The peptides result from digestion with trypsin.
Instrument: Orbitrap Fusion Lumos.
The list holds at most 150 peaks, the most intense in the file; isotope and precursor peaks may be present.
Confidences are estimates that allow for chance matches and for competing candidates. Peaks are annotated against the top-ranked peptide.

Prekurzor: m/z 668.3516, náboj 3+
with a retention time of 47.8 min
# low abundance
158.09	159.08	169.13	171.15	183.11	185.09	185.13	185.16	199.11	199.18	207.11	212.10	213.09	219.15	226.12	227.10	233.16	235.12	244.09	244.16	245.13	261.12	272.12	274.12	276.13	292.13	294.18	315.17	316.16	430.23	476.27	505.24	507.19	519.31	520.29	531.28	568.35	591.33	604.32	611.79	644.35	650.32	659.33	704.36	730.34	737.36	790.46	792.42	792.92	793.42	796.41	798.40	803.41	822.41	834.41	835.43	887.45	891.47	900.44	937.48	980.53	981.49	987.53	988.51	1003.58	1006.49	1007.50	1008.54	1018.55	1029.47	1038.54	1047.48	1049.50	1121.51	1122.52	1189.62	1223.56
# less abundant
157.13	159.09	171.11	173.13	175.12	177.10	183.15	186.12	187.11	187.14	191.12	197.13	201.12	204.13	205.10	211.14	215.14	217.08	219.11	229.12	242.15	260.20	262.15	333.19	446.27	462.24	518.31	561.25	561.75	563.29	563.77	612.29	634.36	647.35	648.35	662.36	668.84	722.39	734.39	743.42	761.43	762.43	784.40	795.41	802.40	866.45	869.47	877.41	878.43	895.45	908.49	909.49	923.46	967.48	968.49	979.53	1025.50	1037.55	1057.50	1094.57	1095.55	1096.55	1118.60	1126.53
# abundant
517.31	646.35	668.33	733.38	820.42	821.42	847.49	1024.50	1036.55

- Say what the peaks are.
  175.12 y1, 262.15 y2, 333.19 y3, 446.27 y4, 517.31 y5, 646.35 y6, 733.38 y7, 820.42 y8, 967.48 y9, 1024.50 y10, 171.11 b2, 242.15 b3, 563.29 b6, 662.36 b7, 761.43 b8, 908.49 b9, 979.53 b10, 1036.55 b11, 158.09 y1-NH3, 245.13 y2-NH3, 316.16 y3-NH3, 315.17 y6-NH3 2+, 802.40 y8-H2O, 1006.49 y10-H2O, 644.35 b7-H2O, 743.42 b8-H2O, 1018.55 b11-H2O, 157.13 int(AL-CO), 159.08 int(AS), 177.10 int(GF-CO), 185.13 int(AL), 187.11 int(SV), 191.12 int(FA-CO), 205.10 int(GF), 217.08 int(SE), 219.11 int(FA), 226.12 int(GAP), 235.12 int(PH), 274.12 int(GFS-H2O), 276.13 int(FAG), 292.13 int(GFS), 520.29 int(PHSVV), 518.31 y5 13C, 519.31 y5 13C2, 647.35 y6 13C, 734.39 y7 13C, 762.43 b8 13C, 821.42 y8 13C, 909.49 b9 13C, 968.49 y9 13C, 980.53 b10 13C, 1007.50 y10-H2O 13C, 1025.50 y10 13C, 1037.55 b11 13C

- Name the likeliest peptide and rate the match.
  IGAPHSVVFAGFSSEALASR - confident, 99%